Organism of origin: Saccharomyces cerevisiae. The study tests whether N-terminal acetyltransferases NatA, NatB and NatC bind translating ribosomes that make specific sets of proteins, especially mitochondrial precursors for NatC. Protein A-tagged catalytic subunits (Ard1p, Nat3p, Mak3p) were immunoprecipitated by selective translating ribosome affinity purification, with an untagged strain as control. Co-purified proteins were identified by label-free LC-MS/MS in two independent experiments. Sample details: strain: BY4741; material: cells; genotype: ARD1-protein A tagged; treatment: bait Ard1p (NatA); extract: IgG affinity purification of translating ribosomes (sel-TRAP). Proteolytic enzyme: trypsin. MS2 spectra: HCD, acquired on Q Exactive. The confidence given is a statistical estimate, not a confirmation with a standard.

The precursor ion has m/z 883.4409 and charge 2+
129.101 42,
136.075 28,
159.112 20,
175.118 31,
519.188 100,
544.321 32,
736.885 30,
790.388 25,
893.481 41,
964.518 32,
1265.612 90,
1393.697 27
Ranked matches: {"SVGEKDDAASYVANAIR": "high"}
Modified residues: none
Chemical formula: C74H120N22O28
Backbone bonds with an ion: 7 of 16
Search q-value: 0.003
Protein match: N-terminal acetyltransferase A complex subunit NAT1 (NAT1, P12945)
Position in protein: 66-82
Protein's organism: Saccharomyces cerevisiae
Measured neutral mass: 1764.867 Da
Order taken from the database: S1-V2, G3-E4, D6-A8, S10-V12, A13-I16
Fragment annotation: Y immonium (136.075) | a2 (159.112) | y1 (175.118) | y5 (544.321) | y15++ (790.388) | y8 (893.481) | y9 (964.518) | y12 (1265.612) | y13 (1393.697)